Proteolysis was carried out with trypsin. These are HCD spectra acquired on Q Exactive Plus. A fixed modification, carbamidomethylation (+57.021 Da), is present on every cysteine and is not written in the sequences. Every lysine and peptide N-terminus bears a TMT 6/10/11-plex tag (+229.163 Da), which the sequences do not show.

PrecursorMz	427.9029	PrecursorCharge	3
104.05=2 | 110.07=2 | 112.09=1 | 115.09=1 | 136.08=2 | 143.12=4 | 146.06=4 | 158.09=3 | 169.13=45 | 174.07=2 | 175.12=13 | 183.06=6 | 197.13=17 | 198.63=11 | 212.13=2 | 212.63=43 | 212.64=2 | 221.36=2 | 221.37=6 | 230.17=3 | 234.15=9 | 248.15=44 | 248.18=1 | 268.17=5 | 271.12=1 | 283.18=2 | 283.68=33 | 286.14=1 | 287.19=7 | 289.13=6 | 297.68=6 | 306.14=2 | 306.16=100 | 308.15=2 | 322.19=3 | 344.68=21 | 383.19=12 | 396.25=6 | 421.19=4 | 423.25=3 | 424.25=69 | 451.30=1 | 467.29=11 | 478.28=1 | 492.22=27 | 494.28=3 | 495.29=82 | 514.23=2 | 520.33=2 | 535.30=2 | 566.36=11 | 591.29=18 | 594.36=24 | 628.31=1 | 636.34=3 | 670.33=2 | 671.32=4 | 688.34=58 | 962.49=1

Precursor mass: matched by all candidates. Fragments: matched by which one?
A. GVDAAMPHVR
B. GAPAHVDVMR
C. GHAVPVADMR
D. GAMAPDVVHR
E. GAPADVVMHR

GHAVPVADMR, choice C. The counts of b and y ions that match are 2 for A, 3 for B, 14 for C, 2 for D and 2 for E.

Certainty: 0.99
Peaks accounted for: 175.12 [y1] | 306.16 [y2] | 421.19 [y3] | 492.22 [y4] | 591.29 [y5] | 688.34 [y6] | 344.68 [y6²⁺] | 287.19 [b1] | 424.25 [b2] | 212.63 [b2²⁺] | 495.29 [b3] | 248.15 [b3²⁺] | 594.36 [b4] | 297.68 [b4²⁺] | 158.09 [y1-NH3] | 289.13 [y2-NH3] | 670.33 [y6-H2O] | 671.32 [y6-NH3] | 396.25 [a2] | 467.29 [a3] | 566.36 [a4] | 169.13 [VP-CO internal] | 197.13 [VP internal] | 268.17 [AVP internal] | 286.14 [VAD internal] | 383.19 [PVAD internal] | 514.23 [PVADM internal] | 104.05 [immonium M] | 110.07 [immonium H] | 112.09 [immonium R-NH3] | 230.17 [whole tag]